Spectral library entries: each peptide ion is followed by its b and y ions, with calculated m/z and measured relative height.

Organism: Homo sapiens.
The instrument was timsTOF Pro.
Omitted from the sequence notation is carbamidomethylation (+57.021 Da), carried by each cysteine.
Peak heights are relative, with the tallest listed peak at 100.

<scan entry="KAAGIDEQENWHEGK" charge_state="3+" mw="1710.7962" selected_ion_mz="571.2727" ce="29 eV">
<peak_mz>204.134 333.177 441.282 470.236 514.233 556.309 636.268 656.315 685.352 690.321 721.321 754.842 756.839 770.358 792.358 813.410 899.401 942.453 1056.496 1156.502 1242.575 1271.529</peak_mz>
<abundance>43 33 30 100 40 40 13 52 15 56 41 38 41 3 54 31 31 27 28 55 22 21</abundance>
<ann>"y2" "y3" "b5" "y4" "y8^2" "b6" "y10^2" "y5" "b7" "b12^2" "y12^2" "b13^2" "y13^2" "y6" "y14^2" "b8" "y7" "b9" "b10" "y9" "b11" "y10"</ann>
</scan>

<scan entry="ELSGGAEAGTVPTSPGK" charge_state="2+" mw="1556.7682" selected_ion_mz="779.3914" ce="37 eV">
<peak_mz>243.134 489.267 586.320 786.436 843.457 873.395 914.494 972.463 1114.574 1315.649</peak_mz>
<abundance>44 76 52 42 38 100 35 43 33 56</abundance>
<ann>"b2" "y5" "y6" "y8" "y9" "b10" "y10" "b11" "y12" "y15"</ann>
</scan>

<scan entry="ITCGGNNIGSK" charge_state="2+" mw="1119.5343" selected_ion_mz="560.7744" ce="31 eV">
<peak_mz>291.166 404.250 689.358 746.379 906.410 1007.457</peak_mz>
<abundance>65 57 39 56 100 39</abundance>
<ann>"y3" "y4" "y7" "y8" "y9" "y10"</ann>
</scan>

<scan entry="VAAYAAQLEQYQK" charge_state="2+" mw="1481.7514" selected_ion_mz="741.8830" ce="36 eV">
<peak_mz>476.250 675.346 695.336 808.420 936.479 1007.516 1078.553</peak_mz>
<abundance>48 74 100 38 48 14 76</abundance>
<ann>"b5" "b7" "y5" "y6" "y7" "y8" "y9"</ann>
</scan>

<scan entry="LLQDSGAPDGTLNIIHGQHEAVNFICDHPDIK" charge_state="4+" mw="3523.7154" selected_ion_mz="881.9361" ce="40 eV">
<peak_mz>227.175 260.197 355.234 442.700 470.261 472.277 499.242 557.293 609.336 614.314 685.352 724.362 884.393 940.441 997.477 1008.971 1055.500 1065.513 1122.055 1144.546 1179.076 1235.618 1258.589 1264.630 1282.627 1314.653 1357.657 1372.167 1420.693 1428.694</peak_mz>
<abundance>64 71 100 69 6 56 5 62 55 42 82 34 20 84 27 65 29 90 62 54 40 70 61 21 51 40 36 42 54 43</abundance>
<ann>"b2" "y2" "b3" "y7^2" "b4" "y4" "y8^2" "b5" "y5" "b6" "b7" "y6" "y7" "y16^2" "y8" "y17^2" "b11" "y18^2" "y19^2" "y9" "y20^2" "y21^2" "y10" "b24^2" "b13" "y23^2" "y11" "y24^2" "y25^2" "y12"</ann>
</scan>

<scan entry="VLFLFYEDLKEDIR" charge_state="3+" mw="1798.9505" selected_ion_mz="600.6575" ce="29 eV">
<peak_mz>288.203 403.230 532.273 590.796 660.367 720.872 773.452 794.406 1180.584</peak_mz>
<abundance>90 53 70 72 100 71 60 64 13</abundance>
<ann>"y2" "y3" "y4" "y9^2" "y5" "y11^2" "y6" "y12^2" "y9"</ann>
</scan>

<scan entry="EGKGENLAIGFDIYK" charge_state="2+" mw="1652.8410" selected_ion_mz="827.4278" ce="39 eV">
<peak_mz>423.260 538.287 685.356 728.357 742.377 799.394 855.461 912.479 926.498 1039.582 1116.568 1153.625 1231.595 1339.689</peak_mz>
<abundance>55 47 42 28 100 67 47 84 56 33 56 53 53 44</abundance>
<ann>"y3" "y4" "y5" "b7" "y6" "b8" "y7" "b9" "y8" "y9" "b11" "y10" "b12" "y12"</ann>
</scan>

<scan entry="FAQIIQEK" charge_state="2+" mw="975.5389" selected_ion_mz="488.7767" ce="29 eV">
<peak_mz>276.155 404.214 517.298 630.382 701.398 758.441 829.478</peak_mz>
<abundance>100 55 92 51 90 45 46</abundance>
<ann>"y2" "y3" "y4" "y5" "b6" "y6" "y7"</ann>
</scan>

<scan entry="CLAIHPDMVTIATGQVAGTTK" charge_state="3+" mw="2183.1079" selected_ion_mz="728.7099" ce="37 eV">
<peak_mz>274.122 345.159 349.208 404.195 406.230 458.243 469.715 477.267 519.249 569.773 576.335 595.302 704.394 712.357 761.415 795.414 804.897 807.382 854.431 862.463 933.500 938.422 1037.491 1046.584 1138.538 1147.632 1251.622 1322.660</peak_mz>
<abundance>44 41 68 74 84 56 98 62 69 74 44 87 44 38 100 43 49 59 37 95 76 29 77 62 77 13 39 6</abundance>
<ann>"b2" "b3" "y3" "b7^2" "y4" "b4" "b8^2" "y5" "b9^2" "b10^2" "y6" "b5" "y7" "b13^2" "y8" "y16^2" "b15^2" "b7" "b16^2" "y9" "y10" "b8" "b9" "y11" "b10" "y12" "b11" "b12"</ann>
</scan>

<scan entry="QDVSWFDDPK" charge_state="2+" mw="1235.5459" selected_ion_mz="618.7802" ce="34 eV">
<peak_mz>244.166 474.219 621.288 807.367 894.399</peak_mz>
<abundance>58 100 57 69 73</abundance>
<ann>"y2" "y4" "y5" "y6" "y7"</ann>
</scan>

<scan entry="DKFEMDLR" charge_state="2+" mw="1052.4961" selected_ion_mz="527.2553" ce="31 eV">
<peak_mz>288.203 391.198 403.230 534.270 651.281 663.313 766.308 810.381 879.392 938.476</peak_mz>
<abundance>62 54 34 44 55 75 27 100 40 12</abundance>
<ann>"y2" "b3" "y3" "y4" "b5" "y5" "b6" "y6" "b7" "y7"</ann>
</scan>

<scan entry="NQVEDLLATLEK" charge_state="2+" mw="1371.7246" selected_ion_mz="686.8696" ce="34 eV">
<peak_mz>243.109 342.177 389.239 490.287 561.324 674.408 787.492 812.415 902.519 1031.562 1130.630</peak_mz>
<abundance>93 55 56 67 59 48 89 14 71 100 36</abundance>
<ann>"b2" "b3" "y3" "y4" "y5" "y6" "y7" "b7" "y8" "y9" "y10"</ann>
</scan>

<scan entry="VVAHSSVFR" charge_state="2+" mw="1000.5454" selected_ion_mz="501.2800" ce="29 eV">
<peak_mz>494.272 508.288 595.320 732.379 803.416 902.484</peak_mz>
<abundance>36 50 100 52 92 33</abundance>
<ann>"b5" "y4" "y5" "y6" "y7" "y8"</ann>
</scan>